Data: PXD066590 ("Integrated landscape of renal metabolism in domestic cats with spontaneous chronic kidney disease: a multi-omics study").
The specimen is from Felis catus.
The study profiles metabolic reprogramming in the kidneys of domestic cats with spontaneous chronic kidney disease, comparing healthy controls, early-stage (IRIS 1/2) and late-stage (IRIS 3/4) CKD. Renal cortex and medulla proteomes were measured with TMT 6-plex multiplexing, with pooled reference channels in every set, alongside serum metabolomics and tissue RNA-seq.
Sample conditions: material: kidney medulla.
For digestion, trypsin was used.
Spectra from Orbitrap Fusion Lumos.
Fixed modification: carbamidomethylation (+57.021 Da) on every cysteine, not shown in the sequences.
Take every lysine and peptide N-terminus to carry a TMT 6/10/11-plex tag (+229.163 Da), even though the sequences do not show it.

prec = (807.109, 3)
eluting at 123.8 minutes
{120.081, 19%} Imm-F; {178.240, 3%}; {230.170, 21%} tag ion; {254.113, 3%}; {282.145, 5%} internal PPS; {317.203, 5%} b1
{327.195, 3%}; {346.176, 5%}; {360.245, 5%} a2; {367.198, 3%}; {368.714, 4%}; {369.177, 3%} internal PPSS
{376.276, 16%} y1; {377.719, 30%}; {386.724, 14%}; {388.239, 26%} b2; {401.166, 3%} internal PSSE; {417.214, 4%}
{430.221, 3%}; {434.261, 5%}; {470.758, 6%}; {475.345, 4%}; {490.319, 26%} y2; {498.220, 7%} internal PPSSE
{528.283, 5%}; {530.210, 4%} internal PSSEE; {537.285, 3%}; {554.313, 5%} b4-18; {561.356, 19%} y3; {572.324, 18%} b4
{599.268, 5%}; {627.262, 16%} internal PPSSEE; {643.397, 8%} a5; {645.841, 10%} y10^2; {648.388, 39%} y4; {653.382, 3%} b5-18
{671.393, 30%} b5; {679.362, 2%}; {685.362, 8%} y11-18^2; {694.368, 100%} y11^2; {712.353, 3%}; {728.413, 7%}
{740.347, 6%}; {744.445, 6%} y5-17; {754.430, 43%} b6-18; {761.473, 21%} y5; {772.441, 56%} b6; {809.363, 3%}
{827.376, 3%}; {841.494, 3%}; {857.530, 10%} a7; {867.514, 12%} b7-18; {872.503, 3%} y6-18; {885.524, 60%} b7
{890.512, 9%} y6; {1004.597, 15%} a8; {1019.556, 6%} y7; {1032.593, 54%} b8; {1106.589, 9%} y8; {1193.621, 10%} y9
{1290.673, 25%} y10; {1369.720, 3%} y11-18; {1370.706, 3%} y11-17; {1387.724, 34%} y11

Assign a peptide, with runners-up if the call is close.
SAPSVTLFPPSSEELSANK
Reliability: firm, 99%
Next best: none close

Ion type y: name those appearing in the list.
y1, y2, y3, y4, y5, y6, y7, y8, y9, y10 and y11.